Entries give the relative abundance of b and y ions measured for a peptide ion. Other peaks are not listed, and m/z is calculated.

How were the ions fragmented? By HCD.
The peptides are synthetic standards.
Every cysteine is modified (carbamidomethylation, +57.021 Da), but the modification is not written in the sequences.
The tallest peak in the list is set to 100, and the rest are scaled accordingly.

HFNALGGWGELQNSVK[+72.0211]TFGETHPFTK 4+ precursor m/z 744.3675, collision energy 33
1664.828 | 8 y14
1550.785 | 13 y13
1463.753 | 12 y12
1364.684 | 64 y11
1182.569 | 14 b11
1173.561 | 5 b21²⁺
1164.568 | 85 y10
1069.485 | 78 b10
1063.521 | 60 y9
1046.521 | 21 y18²⁺
1018.010 | 7 y17²⁺
953.489 | 19 y16²⁺
940.442 | 34 b9
916.452 | 63 y8
897.445 | 20 y24³⁺
896.947 | 11 y15²⁺
883.421 | 45 b8
859.431 | 9 y7
832.918 | 15 y14²⁺
775.896 | 10 y13²⁺
732.380 | 19 y12²⁺
730.388 | 17 y6
697.342 | 100 b7
682.846 | 24 y11²⁺
640.320 | 22 b6
629.341 | 16 y5
583.299 | 48 b5
582.788 | 10 y10²⁺
532.264 | 5 y9²⁺
492.282 | 98 y4
470.725 | 11 b9²⁺
470.215 | 52 b4
458.730 | 5 y8²⁺
442.214 | 16 b8²⁺
399.178 | 14 b3
395.229 | 9 y3
320.664 | 12 b6²⁺
285.135 | 20 b2
248.160 | 14 y2
147.113 | 14 y1

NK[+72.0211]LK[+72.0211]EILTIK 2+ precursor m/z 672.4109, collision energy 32
1029.655 | 30 y8
983.577 | 7 b7
916.571 | 46 y7
870.493 | 5 b6
716.455 | 25 y6
615.389 | 8 y9²⁺
474.329 | 43 y4
428.250 | 22 b3
379.208 | 19 b5²⁺
361.245 | 48 y3
315.166 | 95 b2
260.197 | 73 y2
147.113 | 100 y1

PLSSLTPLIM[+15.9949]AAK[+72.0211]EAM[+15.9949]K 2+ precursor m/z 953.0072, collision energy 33
1407.722 | 35 y12
1306.675 | 74 y11
1096.538 | 26 y9
983.454 | 23 y8
836.418 | 18 y7
696.393 | 19 b7
694.344 | 25 y5
653.841 | 20 y11²⁺
599.340 | 41 b6
498.292 | 21 b5
492.230 | 19 y8²⁺
385.208 | 41 b4
365.185 | 21 y3
298.176 | 68 b3
211.144 | 100 b2
147.113 | 24 y1